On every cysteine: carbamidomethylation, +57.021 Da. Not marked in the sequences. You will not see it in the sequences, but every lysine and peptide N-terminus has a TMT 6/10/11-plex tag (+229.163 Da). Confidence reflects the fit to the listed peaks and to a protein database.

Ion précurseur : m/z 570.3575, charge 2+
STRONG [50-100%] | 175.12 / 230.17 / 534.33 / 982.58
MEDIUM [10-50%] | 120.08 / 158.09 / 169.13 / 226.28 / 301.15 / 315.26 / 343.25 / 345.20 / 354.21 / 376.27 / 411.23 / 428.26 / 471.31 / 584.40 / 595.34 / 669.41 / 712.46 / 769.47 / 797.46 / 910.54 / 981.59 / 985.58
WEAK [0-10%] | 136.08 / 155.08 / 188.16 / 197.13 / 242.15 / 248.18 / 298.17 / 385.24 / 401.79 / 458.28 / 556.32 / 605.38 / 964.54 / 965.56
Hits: {"IQLQGPVR": "99%"}
PTMs: only the fixed ones; Molecular formula: C48[13C]4H91N14[15N]O13; Monoisotopic mass: 1138.7025 Da; Bond coverage: 6 of 7; Protein match: TATA box-binding protein-associated factor RNA polymerase I subunit C (TAF1C, Q15572); Organism: Homo sapiens; Observed mass: 1138.700 Da
Identified fragments: y1 175.12; y4 428.26; y5 556.32; y6 669.41; y7 797.46; b1 343.25; b2 471.31; b3 584.40; b4 712.46; b5 769.47; y1-NH3 158.09; y3-NH3 354.21; y4-NH3 411.23; a1 315.26; cleaved tag 230.17

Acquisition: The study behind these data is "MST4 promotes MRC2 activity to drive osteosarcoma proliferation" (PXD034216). Organism: Homo sapiens. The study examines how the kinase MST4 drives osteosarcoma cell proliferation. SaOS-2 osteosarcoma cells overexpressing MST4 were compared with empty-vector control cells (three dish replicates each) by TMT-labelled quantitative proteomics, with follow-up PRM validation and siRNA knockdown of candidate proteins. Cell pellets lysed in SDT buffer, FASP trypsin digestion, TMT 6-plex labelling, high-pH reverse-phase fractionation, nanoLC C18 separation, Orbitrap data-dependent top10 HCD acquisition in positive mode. Experimental condition: strain: SaOS-2; material: osteosarcoma cells; tmt mix: MST4 overexpression and empty vector control, three replicates each. Enzymatic digestion was performed using trypsin. Instrument: Orbitrap Fusion, HCD.